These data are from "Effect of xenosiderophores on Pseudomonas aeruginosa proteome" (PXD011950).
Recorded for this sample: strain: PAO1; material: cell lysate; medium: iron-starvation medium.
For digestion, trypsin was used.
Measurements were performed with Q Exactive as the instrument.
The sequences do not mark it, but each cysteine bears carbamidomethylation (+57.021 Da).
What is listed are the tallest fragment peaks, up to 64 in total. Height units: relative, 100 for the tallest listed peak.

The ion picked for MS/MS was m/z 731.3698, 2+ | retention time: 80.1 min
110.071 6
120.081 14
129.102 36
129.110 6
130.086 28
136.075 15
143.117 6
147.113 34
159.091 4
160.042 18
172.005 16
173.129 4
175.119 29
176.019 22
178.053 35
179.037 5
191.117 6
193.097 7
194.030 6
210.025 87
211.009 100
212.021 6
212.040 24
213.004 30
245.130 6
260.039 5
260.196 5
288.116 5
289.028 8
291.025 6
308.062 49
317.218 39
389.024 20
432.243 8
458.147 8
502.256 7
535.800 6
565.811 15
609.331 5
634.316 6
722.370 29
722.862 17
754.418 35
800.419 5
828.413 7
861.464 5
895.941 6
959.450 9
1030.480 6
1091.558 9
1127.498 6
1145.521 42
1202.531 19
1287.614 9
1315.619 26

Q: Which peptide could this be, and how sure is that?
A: ESDRIQVMADGLK
Confidence: confident, 99%

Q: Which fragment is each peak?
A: b10 1145.52; y3 317.22; y1-H2O 129.10; y1 147.11; prec-H2O^2+ 722.37; y1-NH3 130.09; b12 1315.62; b11 1202.53; prec-NH3^2+ 722.86; y10^2+ 565.81; b8 959.45; y4 432.24; b7 828.41; b9 1030.48; b10-H2O 1127.50; y6 634.32; y8 861.46; y2 260.20; a7 800.42

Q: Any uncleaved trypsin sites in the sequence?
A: Yes, 1; the enzyme did not cut after R4.

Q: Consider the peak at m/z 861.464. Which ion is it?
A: m/z 861.464 is y8: the last 8 residues (QVMADGLK), charge 1+.